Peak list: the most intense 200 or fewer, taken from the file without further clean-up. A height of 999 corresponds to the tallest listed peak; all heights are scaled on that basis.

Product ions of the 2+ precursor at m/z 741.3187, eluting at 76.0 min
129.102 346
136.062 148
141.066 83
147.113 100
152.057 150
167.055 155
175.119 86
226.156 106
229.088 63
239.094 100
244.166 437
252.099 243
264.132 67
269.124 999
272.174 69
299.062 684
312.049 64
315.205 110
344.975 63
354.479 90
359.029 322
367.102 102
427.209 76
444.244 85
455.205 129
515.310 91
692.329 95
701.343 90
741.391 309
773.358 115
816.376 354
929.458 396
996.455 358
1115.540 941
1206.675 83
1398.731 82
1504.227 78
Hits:
1. S[+79.9663]AQWLDQEEAPK: 99%
Molecular formula: C61H93N16O25P | Theoretical neutral mass: 1480.6235 Da | Error: -0.5 ppm | Matched intensity: 56% | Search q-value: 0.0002 | Taxon: Homo sapiens | Measured neutral mass: 1480.623 Da | Order taken from the database: S1-Q3, Q7-E8
Ions assigned:
m/z 129.102: y1-H2O
m/z 141.066: b2-H3PO4
m/z 147.113: y1
m/z 226.156: y2-H2O
m/z 244.166: y2
m/z 269.124: b3-H3PO4
m/z 315.205: y3
m/z 367.102: b3
m/z 444.244: y4
m/z 455.205: b4-H3PO4
m/z 692.329: parent-H3PO4 2+
m/z 701.343: y6
m/z 816.376: y7
m/z 929.458: y8
m/z 1115.540: y9

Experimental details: Sample source (organism): Homo sapiens. Sample details: strain: Nalm-6; material: leukaemia cells isolated from co-culture; health: acute lymphoblastic leukaemia; medium: RPMI 1640 with 10% FBS; extract: phosphopeptides (TiO2 enrichment). Digested with trypsin. Acquisition was done on Q Exactive.